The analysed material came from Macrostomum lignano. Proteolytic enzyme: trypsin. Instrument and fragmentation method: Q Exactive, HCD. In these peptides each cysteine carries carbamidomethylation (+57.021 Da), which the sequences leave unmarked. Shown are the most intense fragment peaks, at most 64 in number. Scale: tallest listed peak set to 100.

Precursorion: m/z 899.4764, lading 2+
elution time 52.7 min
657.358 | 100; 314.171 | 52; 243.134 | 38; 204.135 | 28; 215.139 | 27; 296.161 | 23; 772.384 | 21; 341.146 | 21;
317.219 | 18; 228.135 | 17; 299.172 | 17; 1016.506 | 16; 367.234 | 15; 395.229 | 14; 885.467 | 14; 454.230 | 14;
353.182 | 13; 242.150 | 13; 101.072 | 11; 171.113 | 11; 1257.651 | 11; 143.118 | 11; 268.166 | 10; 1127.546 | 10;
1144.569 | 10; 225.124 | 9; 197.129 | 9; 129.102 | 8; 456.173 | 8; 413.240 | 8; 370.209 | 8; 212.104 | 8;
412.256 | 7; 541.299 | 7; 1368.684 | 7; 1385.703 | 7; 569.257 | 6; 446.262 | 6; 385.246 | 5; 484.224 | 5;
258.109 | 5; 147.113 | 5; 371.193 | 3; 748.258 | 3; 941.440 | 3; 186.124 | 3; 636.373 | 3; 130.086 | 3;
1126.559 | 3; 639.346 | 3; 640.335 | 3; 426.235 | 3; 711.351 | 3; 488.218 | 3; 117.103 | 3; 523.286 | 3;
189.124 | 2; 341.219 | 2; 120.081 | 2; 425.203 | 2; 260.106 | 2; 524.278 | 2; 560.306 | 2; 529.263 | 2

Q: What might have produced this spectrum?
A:
1. ELAVQLQMLDPNEIGK (confidence 0.99)

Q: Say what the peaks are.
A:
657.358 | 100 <y6>; 314.171 | 52 <b3>; 243.134 | 38 <b2>; 204.135 | 28 <y2>; 215.139 | 27 <a2>; 296.161 | 23 <b3-18>; 772.384 | 21 <y7>; 341.146 | 21 <internal PNE>;
317.219 | 18 <y3>; 228.135 | 17 <internal VQ>; 299.172 | 17 <internal AVQ>; 1016.506 | 16 <y9>; 367.234 | 15 <unknown>; 395.229 | 14 <b4-18>; 885.467 | 14 <y8>; 454.230 | 14 <internal PNEI>;
353.182 | 13 <unknown>; 242.150 | 13 <internal QL>; 101.072 | 11 <imm. Q>; 171.113 | 11 <internal AV>; 1257.651 | 11 <y11>; 143.118 | 11 <internal AV-28>; 268.166 | 10 <unknown>; 1127.546 | 10 <y10-17>;
1144.569 | 10 <y10>; 225.124 | 9 <b2-18>; 197.129 | 9 <unknown>; 129.102 | 8 <y1-18>; 456.173 | 8 <internal DPNE>; 413.240 | 8 <b4>; 370.209 | 8 <internal QLQ>; 212.104 | 8 <internal PN>;
412.256 | 7 <internal LAVQ>; 541.299 | 7 <b5>; 1368.684 | 7 <y12-17>; 1385.703 | 7 <y12>; 569.257 | 6 <unknown>; 446.262 | 6 <y4>; 385.246 | 5 <a4>; 484.224 | 5 <unknown>;
258.109 | 5 <unknown>; 147.113 | 5 <y1>; 371.193 | 3 <unknown>; 748.258 | 3 <unknown>; 941.440 | 3 <unknown>; 186.124 | 3 <y2-18>; 636.373 | 3 <b6-18>; 130.086 | 3 <y1-17>;
1126.559 | 3 <y10-18>; 639.346 | 3 <y6-18>; 640.335 | 3 <y6-17>; 426.235 | 3 <unknown>; 711.351 | 3 <unknown>; 488.218 | 3 <internal QMLD>; 117.103 | 3 <unknown>; 523.286 | 3 <b5-18>;
189.124 | 2 <unknown>; 341.219 | 2 <internal VQL>; 120.081 | 2 <unknown>; 425.203 | 2 <unknown>; 260.106 | 2 <internal QM>; 524.278 | 2 <b5-17>; 560.306 | 2 <y5>; 529.263 | 2 <unknown>

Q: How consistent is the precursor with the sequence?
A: The mass error is +2.2 ppm, as the calculated m/z is 899.4744.

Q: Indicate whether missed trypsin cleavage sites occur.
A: There are none.

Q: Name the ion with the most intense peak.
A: The annotation at m/z 657.358 is y6, which stands for the last 6 residues (PNEIGK), charge 1+.

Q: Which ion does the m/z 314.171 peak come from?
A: The signal at m/z 314.171 corresponds to b3, namely the first 3 residues (ELA), charge 1+.